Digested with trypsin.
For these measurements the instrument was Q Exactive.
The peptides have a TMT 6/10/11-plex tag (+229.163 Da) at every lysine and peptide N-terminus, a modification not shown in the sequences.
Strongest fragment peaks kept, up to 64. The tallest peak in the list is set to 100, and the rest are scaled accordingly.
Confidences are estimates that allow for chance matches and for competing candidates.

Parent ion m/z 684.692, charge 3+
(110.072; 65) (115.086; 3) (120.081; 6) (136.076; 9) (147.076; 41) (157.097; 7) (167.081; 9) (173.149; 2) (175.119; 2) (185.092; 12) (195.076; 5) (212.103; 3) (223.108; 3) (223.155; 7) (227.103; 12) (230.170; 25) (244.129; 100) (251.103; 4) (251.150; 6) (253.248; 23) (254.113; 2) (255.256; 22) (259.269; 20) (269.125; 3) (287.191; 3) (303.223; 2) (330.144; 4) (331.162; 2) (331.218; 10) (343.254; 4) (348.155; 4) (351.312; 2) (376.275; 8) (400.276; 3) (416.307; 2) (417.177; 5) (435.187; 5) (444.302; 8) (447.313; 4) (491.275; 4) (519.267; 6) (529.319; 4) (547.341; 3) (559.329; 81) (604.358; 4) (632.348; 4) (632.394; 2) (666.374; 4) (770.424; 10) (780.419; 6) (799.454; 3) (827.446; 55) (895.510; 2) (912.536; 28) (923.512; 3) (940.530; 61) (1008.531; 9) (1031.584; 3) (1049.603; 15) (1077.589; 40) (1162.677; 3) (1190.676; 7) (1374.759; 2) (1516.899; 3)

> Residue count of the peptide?
The peptide has 17 residues.

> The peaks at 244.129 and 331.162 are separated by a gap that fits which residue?
The spacing comes out at 87.033. That corresponds to serine (S), residue mass 87.032.

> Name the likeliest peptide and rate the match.
TIDPNGLHLPSYSPSPQ
Reliability: secure
Competing matches: nothing close

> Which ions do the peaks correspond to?
y2 at 244.129 | b3 at 559.329 | immonium H at 110.072 | b7 at 940.530 | b6 at 827.446 | y1 at 147.076 | b8 at 1077.589 | a7 at 912.536 | tag ion at 230.170 | int(PS) at 185.092 | y2-NH3 at 227.103 | b5 at 770.424 | b1 at 331.218 | immonium Y at 136.076 | int(PS-H2O) at 167.081 | b2 at 444.302 | int(PS-CO) at 157.097 | b9 at 1190.676 | int(LH-CO) at 223.155 | int(PNGLH) at 519.267 | int(LH) at 251.150 | int(PSYS) at 435.187 | int(PNGLHL) at 632.348 | int(PSY) at 348.155 | int(PSY-H2O) at 330.144 | int(SY) at 251.103 | int(PNG) at 269.125 | int(PN) at 212.103 | a6 at 799.454 | a9 at 1162.677 | b7-NH3 at 923.512 | int(SY-CO) at 223.108 | a1 at 303.223 | a2 at 416.307 | y3 at 331.162 | b11 at 1374.759

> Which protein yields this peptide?
Cupin type-1 domain-containing protein (KIW84_061704, A0A9D4W4Y0, Pisum sativum), residues 80 to 96; number of other genes with the same peptide: 2.

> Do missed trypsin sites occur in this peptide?
No missed sites.